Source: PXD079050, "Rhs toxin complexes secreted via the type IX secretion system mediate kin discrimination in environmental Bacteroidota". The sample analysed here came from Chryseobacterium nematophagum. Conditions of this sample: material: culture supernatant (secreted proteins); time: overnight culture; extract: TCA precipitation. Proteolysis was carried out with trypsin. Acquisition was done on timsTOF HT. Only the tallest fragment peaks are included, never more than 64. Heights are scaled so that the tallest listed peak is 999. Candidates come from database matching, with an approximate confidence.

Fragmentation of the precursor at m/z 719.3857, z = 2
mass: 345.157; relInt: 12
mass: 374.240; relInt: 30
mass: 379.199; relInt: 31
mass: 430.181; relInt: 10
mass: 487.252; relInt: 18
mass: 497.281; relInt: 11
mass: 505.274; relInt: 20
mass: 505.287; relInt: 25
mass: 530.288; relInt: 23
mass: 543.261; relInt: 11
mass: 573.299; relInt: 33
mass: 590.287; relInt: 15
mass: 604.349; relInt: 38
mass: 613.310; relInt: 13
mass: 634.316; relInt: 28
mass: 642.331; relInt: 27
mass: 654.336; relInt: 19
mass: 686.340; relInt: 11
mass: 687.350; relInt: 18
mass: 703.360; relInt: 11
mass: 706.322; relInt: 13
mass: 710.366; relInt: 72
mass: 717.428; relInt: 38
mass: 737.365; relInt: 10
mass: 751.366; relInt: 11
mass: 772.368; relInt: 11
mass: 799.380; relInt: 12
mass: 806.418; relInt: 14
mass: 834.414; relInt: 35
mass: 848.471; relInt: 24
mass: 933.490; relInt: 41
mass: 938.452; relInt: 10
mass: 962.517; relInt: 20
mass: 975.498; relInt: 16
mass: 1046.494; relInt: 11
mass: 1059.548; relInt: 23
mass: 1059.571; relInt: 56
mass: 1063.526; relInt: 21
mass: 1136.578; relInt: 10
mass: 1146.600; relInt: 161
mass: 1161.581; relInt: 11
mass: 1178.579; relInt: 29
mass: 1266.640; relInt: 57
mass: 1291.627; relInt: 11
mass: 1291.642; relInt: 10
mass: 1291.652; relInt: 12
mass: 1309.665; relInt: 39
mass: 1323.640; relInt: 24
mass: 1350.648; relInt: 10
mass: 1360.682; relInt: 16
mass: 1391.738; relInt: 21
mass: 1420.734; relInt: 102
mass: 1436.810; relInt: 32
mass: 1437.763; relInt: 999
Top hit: KYSPNMIVMNLK, confident, 99%
PTMs: none
Formula: C64H108N16O17S2
Mass error: +3.4 ppm
Share of listed intensity explained: 72%
Bond coverage: 11 of 11
Measured neutral mass: 1436.757 Da
Order not shown by the fragments: none
Peak identities: int(VMN) at 345.157, y3 at 374.240, b3 at 379.199, y4 at 505.274, y9²⁺ at 530.288, b5 at 590.287, y5 at 604.349, int(PNMIVM) at 686.340, precursor-H2O²⁺ at 710.366, y6 at 717.428, a7 at 806.418, b7 at 834.414, y7 at 848.471, b8 at 933.490, y8 at 962.517, y9 at 1059.571, y10 at 1146.600, b10 at 1178.579, b11 at 1291.652, y11 at 1309.665, precursor at 1437.763